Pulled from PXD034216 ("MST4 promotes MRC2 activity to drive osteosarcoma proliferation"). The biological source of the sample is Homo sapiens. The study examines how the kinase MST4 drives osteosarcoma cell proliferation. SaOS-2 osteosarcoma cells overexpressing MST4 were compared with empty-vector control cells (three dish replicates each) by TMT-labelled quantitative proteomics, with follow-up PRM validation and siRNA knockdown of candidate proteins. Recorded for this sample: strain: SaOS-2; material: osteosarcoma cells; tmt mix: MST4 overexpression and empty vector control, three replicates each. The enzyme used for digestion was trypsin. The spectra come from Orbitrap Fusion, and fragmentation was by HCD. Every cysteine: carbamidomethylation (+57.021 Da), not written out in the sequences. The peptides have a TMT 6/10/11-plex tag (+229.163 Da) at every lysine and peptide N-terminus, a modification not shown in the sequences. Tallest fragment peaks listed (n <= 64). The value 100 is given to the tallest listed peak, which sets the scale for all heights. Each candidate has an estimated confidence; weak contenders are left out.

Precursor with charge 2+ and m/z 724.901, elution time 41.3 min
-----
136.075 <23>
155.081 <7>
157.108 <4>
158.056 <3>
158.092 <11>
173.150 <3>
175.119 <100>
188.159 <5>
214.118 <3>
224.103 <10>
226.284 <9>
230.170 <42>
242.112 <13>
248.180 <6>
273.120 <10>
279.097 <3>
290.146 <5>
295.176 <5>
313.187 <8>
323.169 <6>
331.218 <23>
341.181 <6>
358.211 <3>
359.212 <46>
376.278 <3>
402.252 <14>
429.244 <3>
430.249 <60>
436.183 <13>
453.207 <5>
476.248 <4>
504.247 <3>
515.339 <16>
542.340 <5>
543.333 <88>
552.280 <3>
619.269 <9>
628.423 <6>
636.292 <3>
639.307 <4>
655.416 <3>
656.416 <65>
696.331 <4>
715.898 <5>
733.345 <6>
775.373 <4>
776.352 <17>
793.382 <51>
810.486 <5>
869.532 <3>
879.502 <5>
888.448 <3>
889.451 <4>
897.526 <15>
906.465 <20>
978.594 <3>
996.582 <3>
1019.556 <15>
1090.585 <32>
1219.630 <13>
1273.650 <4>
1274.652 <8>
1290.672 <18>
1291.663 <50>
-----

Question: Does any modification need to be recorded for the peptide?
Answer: The answer is no.

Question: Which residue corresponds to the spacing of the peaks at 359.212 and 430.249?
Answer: A gap of 71.037 fits alanine (A), residue mass 71.037.

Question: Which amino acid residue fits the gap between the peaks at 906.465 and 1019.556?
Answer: The spacing of 113.091 matches leucine or isoleucine (L/I), whose residue mass is 113.084.

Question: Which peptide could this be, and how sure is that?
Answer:
- EAIIPGSVYDR (0.99)

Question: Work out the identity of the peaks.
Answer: y1 = 175.119, y2 = 290.146, y3 = 453.207, y4 = 552.280, y5 = 639.307, y6 = 696.331, y7 = 793.382, y8 = 906.465, y9 = 1019.556, y10 = 1090.585, b1 = 359.212, b2 = 430.249, b3 = 543.333, b4 = 656.416, b6 = 810.486, b7 = 897.526, b8 = 996.582, y1-H2O = 157.108, y1-NH3 = 158.092, y2-NH3 = 273.120, y3-NH3 = 436.183, y7-H2O = 775.373, y7-NH3 = 776.352, y8-H2O = 888.448, b7-H2O = 879.502, a1 = 331.218, a2 = 402.252, a3 = 515.339, a4 = 628.423, a7 = 869.532, prec-H2O 2+ = 715.898, int. PG = 155.081, int. PGS-H2O = 224.103, int. PGS = 242.112, int. YD = 279.097, int. PGSV = 341.181, int. PGSVY = 504.247, int. PGSVYD = 619.269, Y immonium = 136.075, whole tag = 230.170